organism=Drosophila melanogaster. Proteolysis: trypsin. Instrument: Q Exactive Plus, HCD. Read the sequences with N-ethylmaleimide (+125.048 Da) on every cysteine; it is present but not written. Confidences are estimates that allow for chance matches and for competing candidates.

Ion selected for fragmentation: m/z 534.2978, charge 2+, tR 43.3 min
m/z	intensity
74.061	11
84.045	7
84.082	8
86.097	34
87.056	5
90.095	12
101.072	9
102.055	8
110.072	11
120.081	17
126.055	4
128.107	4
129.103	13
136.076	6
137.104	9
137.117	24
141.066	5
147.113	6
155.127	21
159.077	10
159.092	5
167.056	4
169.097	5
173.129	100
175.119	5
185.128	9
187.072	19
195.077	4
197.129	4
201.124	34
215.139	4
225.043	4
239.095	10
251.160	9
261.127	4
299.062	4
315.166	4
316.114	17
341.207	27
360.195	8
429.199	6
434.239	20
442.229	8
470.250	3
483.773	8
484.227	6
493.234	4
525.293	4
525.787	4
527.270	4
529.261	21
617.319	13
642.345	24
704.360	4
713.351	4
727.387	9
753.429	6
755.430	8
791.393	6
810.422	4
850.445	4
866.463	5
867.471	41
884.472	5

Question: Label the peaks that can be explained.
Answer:
- 155.13: y1+ +K(+8.01)
- 341.21: y2+ +W
- 470.25: y3+ +E
- 617.32: y4+ +F
- 753.43: y5+ +K(+8.01)
- 867.47: y6+ +N
- 434.24: y6++
- 483.77: y7++ +V
- 201.12: b2+ +TV
- 315.17: b3+ +N
- 727.39: b6+ +K(+8.01)FE
- 137.12: y1-H2O+
- 850.45: y6-NH3+
- 74.06: a1+
- 173.13: a2+
- 525.29: p-H2O++
- 525.79: p-NH3++
- 251.16: internal NK(+8.01)
- 527.27: internal NK(+8.01)FE
- 84.05: Imm-E-H2O
- 87.06: Imm-N
- 102.06: Imm-E
- 120.08: Imm-F
- 159.09: Imm-W

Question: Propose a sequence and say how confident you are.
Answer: TVNK(+8.01)FEWK(+8.01)
ID confidence: 99%

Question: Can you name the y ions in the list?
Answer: y1, y2, y3, y4, y5, y6 and y7.